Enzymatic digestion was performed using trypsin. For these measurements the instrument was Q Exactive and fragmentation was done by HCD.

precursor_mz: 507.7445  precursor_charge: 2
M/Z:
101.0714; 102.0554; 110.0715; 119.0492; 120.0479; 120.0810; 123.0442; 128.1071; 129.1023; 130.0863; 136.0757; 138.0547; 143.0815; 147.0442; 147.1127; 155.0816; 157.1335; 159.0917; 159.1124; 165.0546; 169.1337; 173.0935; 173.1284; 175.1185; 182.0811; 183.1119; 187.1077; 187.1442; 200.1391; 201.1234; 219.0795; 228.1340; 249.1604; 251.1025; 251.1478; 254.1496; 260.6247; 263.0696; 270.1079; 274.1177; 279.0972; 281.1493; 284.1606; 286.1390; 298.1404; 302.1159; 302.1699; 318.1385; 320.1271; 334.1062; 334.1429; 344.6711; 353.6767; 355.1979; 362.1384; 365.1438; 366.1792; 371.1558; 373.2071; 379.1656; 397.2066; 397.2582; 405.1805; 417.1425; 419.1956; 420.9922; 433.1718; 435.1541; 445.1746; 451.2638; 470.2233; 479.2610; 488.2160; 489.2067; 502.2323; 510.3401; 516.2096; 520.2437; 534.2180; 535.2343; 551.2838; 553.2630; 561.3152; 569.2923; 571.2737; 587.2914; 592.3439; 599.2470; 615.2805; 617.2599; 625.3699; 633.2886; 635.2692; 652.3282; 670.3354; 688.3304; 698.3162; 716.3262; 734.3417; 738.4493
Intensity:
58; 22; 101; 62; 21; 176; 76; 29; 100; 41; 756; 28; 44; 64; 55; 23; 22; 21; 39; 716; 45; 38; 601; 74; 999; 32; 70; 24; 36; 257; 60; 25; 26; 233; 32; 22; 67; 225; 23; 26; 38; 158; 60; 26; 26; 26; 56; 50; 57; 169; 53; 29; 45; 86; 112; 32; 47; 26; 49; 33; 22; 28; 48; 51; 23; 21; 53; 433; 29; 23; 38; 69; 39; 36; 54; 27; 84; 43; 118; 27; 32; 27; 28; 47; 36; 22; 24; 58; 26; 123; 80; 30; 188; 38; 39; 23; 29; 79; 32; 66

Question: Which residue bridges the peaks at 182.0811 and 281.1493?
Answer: That is a gap of 99.0682, so it matches valine (V) (residue mass 99.0684).

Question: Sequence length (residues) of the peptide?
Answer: The peptide has 9 residues.

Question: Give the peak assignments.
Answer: 182.0811 y1, 281.1493 y2, 201.1234 b2, 302.1699 b3, 373.2071 b4, 520.2437 b5, 635.2692 b6, 734.3417 b7, 183.1119 b2-H2O, 284.1606 b3-H2O, 355.1979 b4-H2O, 502.2323 b5-H2O, 571.2737 b6-CH4SO, 617.2599 b6-H2O, 670.3354 b7-CH4SO, 716.3262 b7-H2O, 173.1284 a2, 155.0816 int(TA-H2O), 173.0935 int(TA), 219.0795 int(AM[Oxidation]), 263.0696 int(M[Oxidation]D), 302.1159 int(TAM[Oxidation]-H2O), 320.1271 int(TAM[Oxidation]), 334.1062 int(AM[Oxidation]D), 362.1384 int(M[Oxidation]DV), 419.1956 int(VTAM[Oxidation]), 433.1718 int(AM[Oxidation]DV), 435.1541 int(TAM[Oxidation]D), 136.0757 Y immonium

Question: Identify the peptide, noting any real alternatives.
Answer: {"TVTAM[Oxidation]DVVY": 0.99}